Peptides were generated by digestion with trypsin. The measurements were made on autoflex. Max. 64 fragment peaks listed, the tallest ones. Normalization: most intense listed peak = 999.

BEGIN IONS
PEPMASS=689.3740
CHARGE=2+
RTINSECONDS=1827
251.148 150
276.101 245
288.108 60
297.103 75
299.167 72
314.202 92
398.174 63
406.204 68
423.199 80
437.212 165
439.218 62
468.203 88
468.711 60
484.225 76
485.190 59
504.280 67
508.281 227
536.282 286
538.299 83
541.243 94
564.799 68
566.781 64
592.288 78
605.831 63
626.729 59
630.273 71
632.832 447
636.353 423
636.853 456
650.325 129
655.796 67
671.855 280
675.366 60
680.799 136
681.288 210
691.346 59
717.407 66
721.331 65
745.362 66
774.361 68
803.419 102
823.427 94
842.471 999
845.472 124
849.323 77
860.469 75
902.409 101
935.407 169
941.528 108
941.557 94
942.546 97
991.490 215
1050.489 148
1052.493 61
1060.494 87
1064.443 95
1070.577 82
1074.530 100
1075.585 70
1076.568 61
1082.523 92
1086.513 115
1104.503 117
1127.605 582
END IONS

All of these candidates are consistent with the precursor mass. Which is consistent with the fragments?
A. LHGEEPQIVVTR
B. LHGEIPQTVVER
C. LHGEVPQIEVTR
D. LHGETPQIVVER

LHGEVPQIEVTR, listed as C.

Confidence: confident, 99%
Annotation: [(504.280, "y4"), (842.471, "y7"), (941.528, "y8"), (1070.577, "y9"), (1127.605, "y10"), (632.832, "y11^2"), (251.148, "b2"), (437.212, "b4"), (536.282, "b5"), (423.199, "HGEV internal")]